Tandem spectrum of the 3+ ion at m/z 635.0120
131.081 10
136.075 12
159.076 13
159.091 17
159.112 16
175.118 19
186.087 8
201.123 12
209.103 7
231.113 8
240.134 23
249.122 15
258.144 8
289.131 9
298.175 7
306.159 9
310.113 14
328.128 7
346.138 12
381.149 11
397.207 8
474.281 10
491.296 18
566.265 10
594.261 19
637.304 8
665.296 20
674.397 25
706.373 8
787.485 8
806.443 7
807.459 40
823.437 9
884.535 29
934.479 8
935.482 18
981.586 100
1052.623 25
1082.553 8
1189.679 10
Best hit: ASVANVD(cam)HAPPLSIWLR
Est. probability: 55%
Other possibilities: ASVANVDH(cam)APPLSIWLR - 15%; other - 30%
Neutral mass: 1902.014 Da
Matched peaks for the leading candidate: a2 = 131.081, b2 = 159.076, Imm-W = 159.091, y1 = 175.118, AN internal = 186.087, LS internal = 201.123, HA internal = 209.103, b3-H2O = 240.134, b3 = 258.144, PLS internal = 298.175, D(cam)H internal = 310.113, D(cam)HA internal = 381.149, y3 = 474.281, y8^2 = 491.296, y5 = 674.397, b14-H2O^2 = 706.373, y6 = 787.485, y14^2 = 823.437, y7 = 884.535, y8 = 981.586, y9 = 1052.623, y10 = 1189.679

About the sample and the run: Source organism: Phaeodactylum tricornutum. The study follows the in vivo localisation of fluorescently tagged iron starvation induced proteins in the diatom Phaeodactylum tricornutum under different iron sources and iron status. A global proteomic analysis compared iron-deficient cells with iron-deficient cells exposed to the siderophore-analogue gallium-desferrichrome (Ga(III)-DFCH) to identify cellular responses to siderophores. Sample conditions: material: cells. The enzyme used for digestion was trypsin. The instrument was Q Exactive Plus.